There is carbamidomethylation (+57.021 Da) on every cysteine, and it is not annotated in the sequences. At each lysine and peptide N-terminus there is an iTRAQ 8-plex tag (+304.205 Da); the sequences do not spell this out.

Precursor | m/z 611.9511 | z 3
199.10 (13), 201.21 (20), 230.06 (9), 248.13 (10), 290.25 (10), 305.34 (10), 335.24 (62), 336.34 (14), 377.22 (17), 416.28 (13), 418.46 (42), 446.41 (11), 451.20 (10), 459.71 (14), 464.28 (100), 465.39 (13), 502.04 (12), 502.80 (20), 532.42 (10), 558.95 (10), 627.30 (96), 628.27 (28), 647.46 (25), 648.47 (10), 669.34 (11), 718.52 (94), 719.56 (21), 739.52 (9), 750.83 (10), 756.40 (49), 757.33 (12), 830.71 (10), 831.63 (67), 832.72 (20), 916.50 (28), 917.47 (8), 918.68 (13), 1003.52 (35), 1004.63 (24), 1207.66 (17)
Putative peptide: INDALSCEYECR, 99%
Modifications: only the fixed ones | Neutral mass: 1832.831 Da | Order taken from the database: none
Peak annotations:
y3 464.28
y4 627.30
b4 718.52
b5 831.63
y2 335.24
y5 756.40
b1 418.46
y7 1003.52
y4 isotope 628.27
y6 916.50
b3 647.46
y7 isotope 1004.63
b4 isotope 719.56
b5 isotope 832.72
b8 1207.66
y3 isotope 465.39
b6 918.68
y5 isotope 757.33
y8^2 558.95
b2 532.42
b3 isotope 648.47
b10^2 750.83
b11^2 830.71
y6 isotope 917.47

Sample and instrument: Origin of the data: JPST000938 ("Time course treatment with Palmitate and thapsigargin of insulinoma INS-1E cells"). The origin of the sample is Rattus rattus. Sample details: material: INS-1E insulinoma cells; strain: INS-1E. Digested with trypsin. Fragmentation was carried out by CID, with LTQ Orbitrap Velos as the instrument. The fragment scans are low resolution (about ±0.5 m/z).